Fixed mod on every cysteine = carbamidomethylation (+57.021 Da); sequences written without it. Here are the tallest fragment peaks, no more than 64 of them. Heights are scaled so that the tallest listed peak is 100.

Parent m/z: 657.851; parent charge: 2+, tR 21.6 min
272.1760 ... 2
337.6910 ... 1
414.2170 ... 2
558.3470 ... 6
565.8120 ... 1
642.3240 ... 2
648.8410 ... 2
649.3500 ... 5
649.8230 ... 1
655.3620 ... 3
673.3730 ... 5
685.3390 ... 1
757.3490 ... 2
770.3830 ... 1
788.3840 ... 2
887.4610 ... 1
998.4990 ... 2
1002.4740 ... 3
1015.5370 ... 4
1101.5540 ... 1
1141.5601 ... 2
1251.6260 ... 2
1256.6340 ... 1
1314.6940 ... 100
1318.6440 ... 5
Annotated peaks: [(558.3470, "y4"), (673.3730, "y5"), (1015.5370, "y8"), (414.2170, "b3"), (642.3240, "b5"), (757.3490, "b6"), (770.3830, "y6-H2O"), (998.4990, "y8-NH3"), (272.1760, "a2"), (648.8410, "p-H2O^2"), (1314.6940, "p")]
Sequence: WINLDN(+0.98)NRIR (prob. 0.80); or something unlisted (prob. 0.20)

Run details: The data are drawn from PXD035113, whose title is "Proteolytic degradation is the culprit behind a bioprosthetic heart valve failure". The biological material was derived from Homo sapiens. Digestion enzyme: trypsin. The mass spectrometer used for acquisition was maXis.